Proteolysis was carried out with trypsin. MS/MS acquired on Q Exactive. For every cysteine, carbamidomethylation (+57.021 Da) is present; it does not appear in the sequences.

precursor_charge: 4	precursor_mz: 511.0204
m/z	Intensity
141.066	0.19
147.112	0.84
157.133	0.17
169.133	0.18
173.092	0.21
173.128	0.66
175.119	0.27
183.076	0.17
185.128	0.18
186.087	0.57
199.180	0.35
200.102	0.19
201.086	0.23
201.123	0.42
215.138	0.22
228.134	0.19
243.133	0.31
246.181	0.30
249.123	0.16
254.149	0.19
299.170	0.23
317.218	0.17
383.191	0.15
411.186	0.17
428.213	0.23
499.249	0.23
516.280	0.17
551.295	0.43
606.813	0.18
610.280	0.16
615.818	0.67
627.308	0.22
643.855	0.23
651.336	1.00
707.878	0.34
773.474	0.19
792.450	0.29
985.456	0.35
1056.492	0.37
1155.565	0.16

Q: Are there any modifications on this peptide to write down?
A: No, none.

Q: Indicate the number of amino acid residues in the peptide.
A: Residues: 19.

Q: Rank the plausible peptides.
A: ANLEAQIAEAEERGELAVK [99%]

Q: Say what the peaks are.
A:
- y12^2, 651.336
- y1, 147.112
- y11^2, 615.818
- b2, 186.087
- y10^2, 551.295
- y13^2, 707.878
- int. LE, 243.133
- y2, 246.181
- b4, 428.213
- b3, 299.170
- int. EA, 201.086
- b5, 499.249
- int. LE-CO, 215.138
- b6, 627.308
- int. EA-CO, 173.092
- int. AQ, 200.102
- int. NL, 228.134
- y11-H2O^2, 606.813
- int. IA, 185.128
- b4-NH3, 411.186
- int. EA-H2O, 183.076
- y3, 317.218
- int. IA-CO, 157.133
- b6-NH3, 610.280

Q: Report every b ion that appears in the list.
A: b2, b3, b4, b5 and b6.

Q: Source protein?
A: Keratin 5 (LOC115584555, A0A671UA90), residues 396 to 414; number of other genes with the same peptide: 1.

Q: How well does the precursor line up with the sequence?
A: Referenced to the computed m/z of 511.0195, the error is +1.8 ppm.